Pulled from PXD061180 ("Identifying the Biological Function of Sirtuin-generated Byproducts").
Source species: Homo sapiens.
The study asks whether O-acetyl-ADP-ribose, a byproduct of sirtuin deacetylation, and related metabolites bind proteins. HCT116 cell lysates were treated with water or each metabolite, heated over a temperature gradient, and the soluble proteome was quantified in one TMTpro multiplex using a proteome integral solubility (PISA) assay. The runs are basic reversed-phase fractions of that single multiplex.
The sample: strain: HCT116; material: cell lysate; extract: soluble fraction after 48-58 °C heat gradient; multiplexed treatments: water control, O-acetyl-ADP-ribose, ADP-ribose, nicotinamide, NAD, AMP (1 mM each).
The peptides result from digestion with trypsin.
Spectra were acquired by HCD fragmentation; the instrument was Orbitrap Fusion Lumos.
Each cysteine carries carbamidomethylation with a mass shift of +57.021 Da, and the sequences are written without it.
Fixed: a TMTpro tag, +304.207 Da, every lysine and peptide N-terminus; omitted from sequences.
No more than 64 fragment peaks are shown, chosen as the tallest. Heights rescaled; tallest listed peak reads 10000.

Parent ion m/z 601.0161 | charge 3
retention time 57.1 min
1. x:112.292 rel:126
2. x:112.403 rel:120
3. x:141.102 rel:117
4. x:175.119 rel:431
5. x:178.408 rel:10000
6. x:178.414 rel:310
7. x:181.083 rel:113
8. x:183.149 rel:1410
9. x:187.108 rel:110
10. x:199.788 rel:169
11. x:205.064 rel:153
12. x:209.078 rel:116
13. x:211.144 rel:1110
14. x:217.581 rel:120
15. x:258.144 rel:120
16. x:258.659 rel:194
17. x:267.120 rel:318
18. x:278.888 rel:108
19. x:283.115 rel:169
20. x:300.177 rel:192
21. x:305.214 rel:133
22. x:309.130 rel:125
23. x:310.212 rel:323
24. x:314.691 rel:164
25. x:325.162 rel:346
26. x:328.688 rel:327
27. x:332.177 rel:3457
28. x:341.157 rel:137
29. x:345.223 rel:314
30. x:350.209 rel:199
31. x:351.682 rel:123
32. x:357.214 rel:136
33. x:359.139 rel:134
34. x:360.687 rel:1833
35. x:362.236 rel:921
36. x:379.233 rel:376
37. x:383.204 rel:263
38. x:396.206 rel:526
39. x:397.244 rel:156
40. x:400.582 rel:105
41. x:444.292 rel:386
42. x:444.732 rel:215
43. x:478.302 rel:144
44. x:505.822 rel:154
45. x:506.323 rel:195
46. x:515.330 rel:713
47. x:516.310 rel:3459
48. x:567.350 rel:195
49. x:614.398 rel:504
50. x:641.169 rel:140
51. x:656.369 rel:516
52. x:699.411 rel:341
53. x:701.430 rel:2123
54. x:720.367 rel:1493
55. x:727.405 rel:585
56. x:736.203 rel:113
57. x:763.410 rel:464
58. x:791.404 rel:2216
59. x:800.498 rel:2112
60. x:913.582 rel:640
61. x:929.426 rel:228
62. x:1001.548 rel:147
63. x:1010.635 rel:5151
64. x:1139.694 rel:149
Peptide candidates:
1. GPGM(ox)GAPLVSVAVVAR: 99%
Modified residues: oxidation on M4 | Molecular formula: C73[13C]7H138N20[15N]2O22S | Mass error: +0.7 ppm | Cleavages seen: 12 of 15 | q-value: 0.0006 | Order not fixed by the main ion series: P2-G3, M4-G5, V14-A15
Peak labels: 175.12 = y1, 345.22 = y3, 444.29 = y4, 515.33 = y5, 614.40 = y6, 701.43 = y7, 800.50 = y8, 913.58 = y9, 1010.64 = y10, 505.82 = y10(2+), 362.24 = b1, 516.31 = b3, 720.37 = b5, 791.40 = b6, 1001.55 = b8, 656.37 = b5-CH4SO, 727.41 = b6-CH4SO, 763.41 = a6, 183.15 = PL-CO internal, 187.11 = VS internal, 205.06 = GM(ox) internal, 211.14 = PL internal, 258.14 = SVA internal, 310.21 = PLV internal, 357.21 = VSVA internal, 359.14 = PGM(ox)G internal, 397.24 = PLVS internal, 567.35 = PLVSVA internal, 305.21 = tag ion, 506.32 = y10(2+) isotope